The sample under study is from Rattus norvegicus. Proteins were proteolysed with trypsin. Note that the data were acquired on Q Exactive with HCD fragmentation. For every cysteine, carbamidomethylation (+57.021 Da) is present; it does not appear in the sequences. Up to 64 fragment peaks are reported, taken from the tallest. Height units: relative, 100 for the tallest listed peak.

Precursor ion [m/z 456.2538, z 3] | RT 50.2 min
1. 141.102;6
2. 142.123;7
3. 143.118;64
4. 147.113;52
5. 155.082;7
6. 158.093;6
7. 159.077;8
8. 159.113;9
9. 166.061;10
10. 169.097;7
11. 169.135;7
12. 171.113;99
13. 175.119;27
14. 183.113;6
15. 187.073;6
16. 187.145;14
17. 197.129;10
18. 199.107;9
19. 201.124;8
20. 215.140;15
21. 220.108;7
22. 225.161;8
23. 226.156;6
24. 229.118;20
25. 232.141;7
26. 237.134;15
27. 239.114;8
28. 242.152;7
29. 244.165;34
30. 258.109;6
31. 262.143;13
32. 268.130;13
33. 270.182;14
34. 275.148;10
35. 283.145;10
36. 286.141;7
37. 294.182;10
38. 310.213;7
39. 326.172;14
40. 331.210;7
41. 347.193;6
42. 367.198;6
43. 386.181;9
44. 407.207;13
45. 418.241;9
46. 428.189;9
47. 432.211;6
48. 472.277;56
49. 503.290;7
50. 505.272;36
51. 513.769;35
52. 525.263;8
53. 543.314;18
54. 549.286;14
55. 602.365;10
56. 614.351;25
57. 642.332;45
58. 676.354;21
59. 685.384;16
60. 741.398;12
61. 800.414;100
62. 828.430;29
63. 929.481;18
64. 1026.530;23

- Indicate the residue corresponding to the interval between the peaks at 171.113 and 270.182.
  For a gap of 99.069, the match is valine (V), with residue mass 99.068.

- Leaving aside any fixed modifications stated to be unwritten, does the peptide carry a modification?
  No.

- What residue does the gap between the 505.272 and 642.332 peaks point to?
  Peak-to-peak difference 137.060; matches histidine (H), residue mass 137.059.

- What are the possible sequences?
  1. VAVAPTSVHSSVGR: 99%

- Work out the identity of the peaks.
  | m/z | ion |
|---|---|
| 171.113 | b2 |
| 143.118 | a2 |
| 642.332 | y6 |
| 505.272 | y5 |
| 513.769 | y10++ |
| 828.430 | y8 |
| 175.119 | y1 |
| 1026.530 | y10 |
| 929.481 | y9 |
| 270.182 | b3 |
| 549.286 | y11++ |
| 268.130 | int. PTS-H2O |
| 741.398 | y7 |
| 418.241 | y4 |
| 232.141 | y2 |
| 331.210 | y3 |
| 286.141 | int. PTS |
| 158.093 | y1-NH3 |

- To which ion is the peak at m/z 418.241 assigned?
  The peak at m/z 418.241 belongs to y4, i.e. the last 4 residues (SVGR), charge 1+.